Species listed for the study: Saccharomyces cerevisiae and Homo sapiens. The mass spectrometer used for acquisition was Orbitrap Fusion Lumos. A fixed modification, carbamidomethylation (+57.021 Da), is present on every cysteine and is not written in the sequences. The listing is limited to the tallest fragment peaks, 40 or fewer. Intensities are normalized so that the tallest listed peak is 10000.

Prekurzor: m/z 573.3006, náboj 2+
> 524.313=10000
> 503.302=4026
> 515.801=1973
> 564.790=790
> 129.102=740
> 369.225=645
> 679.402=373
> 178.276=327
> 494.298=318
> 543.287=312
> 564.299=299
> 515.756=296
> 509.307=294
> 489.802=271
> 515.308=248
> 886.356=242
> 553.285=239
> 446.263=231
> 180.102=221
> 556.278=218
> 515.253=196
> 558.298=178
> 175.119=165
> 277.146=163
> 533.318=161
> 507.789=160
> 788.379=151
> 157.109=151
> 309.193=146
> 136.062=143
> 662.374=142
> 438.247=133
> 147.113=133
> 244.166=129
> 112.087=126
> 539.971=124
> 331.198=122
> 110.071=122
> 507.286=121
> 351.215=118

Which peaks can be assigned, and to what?
147.11 y1+ +K, 244.17 y2+ +P, 553.29 y4+ +KT(ph), 277.15 y4++, 129.10 y1-H2O+, 446.26 y8-H3PO4++, 524.31 precursor-H3PO4++, 564.30 precursor-H2O++, 564.79 precursor-NH3++, 110.07 imm. H, 112.09 imm. R-NH3

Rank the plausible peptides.
RKGHNKT(ph)PK
Confidence: very high, 99%

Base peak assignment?
m/z 524.313 is labelled precursor-H3PO4++, which refers to the whole peptide after loss of phosphoric acid.